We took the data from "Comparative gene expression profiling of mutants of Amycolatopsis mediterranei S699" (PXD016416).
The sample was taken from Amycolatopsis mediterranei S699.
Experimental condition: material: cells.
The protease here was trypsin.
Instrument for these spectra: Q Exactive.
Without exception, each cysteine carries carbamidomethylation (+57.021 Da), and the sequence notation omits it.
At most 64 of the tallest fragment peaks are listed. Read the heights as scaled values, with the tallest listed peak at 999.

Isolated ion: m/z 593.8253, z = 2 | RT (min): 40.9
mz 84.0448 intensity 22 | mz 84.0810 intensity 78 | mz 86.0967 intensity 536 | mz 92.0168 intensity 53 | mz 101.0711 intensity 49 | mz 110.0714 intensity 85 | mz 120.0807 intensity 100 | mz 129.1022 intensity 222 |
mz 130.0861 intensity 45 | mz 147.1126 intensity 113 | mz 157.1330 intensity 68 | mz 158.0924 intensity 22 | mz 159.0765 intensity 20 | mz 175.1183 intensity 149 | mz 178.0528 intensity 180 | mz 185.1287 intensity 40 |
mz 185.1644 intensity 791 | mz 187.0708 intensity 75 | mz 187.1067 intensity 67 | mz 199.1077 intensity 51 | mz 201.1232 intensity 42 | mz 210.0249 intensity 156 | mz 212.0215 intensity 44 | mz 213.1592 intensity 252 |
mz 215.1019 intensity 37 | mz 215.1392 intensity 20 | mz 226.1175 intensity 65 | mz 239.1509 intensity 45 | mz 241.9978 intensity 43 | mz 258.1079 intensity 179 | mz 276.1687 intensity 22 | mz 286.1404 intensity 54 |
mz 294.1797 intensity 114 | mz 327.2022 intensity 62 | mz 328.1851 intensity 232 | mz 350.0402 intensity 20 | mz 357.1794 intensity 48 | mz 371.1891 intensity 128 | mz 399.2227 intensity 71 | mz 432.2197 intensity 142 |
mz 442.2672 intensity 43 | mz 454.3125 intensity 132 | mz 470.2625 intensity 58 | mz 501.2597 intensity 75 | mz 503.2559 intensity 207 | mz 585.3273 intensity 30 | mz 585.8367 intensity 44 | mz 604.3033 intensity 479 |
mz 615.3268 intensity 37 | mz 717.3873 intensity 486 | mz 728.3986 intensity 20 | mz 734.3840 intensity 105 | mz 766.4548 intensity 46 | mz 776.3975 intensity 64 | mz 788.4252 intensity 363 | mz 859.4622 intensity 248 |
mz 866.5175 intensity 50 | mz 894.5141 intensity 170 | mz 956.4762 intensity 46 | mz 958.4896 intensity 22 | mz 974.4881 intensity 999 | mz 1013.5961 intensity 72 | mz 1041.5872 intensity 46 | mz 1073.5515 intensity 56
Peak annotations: immonium E-H2O 84.0448, immonium L/I 86.0967, AL-CO internal 157.1330, y1-NH3 158.0924, DA-CO internal 159.0765, y1 175.1183, AL internal 185.1287, a2 185.1644, DA internal 187.0708, VD-CO internal 187.1067, b2 213.1592, VD internal 215.1019, LT internal 215.1392, DAA internal 258.1079, VDA internal 286.1404, b3 328.1851, DAAL internal 371.1891, b4 399.2227, y4 432.2197, a5 442.2672, b5 470.2625, y5 503.2559, y6 604.3033, y7 717.3873, y8 788.4252, y9 859.4622, y10-H2O 956.4762, y10 974.4881, y11 1073.5515
Proposed peptide: LVDAALTAGAER
Match confidence: firm
Calculated mass: 1185.6354 Da; Precursor error: +0.6 ppm; Source protein: Heme-binding protein (RAM_06380, A0A9R0NSB4); Protein's organism: Amycolatopsis mediterranei
Probable second peptide in the scan: VRVVPGTGQFK/2 at m/z 594.35, with y1 147.1126, y2 294.1797, b4 454.3125, y7 734.3840, b8 766.4548, b9 894.5141, b10 1041.5872